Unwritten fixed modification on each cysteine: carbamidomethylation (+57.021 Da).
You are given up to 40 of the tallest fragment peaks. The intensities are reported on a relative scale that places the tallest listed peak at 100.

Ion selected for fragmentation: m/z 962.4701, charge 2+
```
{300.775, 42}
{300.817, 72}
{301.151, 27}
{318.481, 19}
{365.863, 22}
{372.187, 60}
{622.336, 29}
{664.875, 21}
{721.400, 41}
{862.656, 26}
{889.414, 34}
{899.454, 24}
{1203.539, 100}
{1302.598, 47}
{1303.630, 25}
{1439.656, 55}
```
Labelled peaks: y7 = 889.414, y10 +GQE = 1203.539, y11 +V = 1302.598, y12 +H = 1439.656, b3 +ATQ = 301.151, b4 +A = 372.187, b6 +IH = 622.336, b7 +V = 721.400
Candidate peptides: {"ATQAIHVGQEPEQWSSR": "90%"}
Precursor error: +1.1 ppm
Matched intensity: 61%
Backbone bonds with an ion: 6 of 16
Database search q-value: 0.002
Protein: Cystathionine gamma-lyase (Cth, A0A0G2K3C5)
Protein positions: 18-34
Species: Rattus norvegicus

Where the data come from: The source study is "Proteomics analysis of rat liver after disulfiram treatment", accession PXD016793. This sample is of Rattus norvegicus origin. Experimental condition: strain: Sprague-Dawley; material: liver; treatment: none (standard diet alone); dose: 0 mg/kg body weight; medium: standard diet; time: 12 weeks. The peptides come from proteins digested with trypsin. The instrument was Q Exactive, and the fragmentation method was HCD.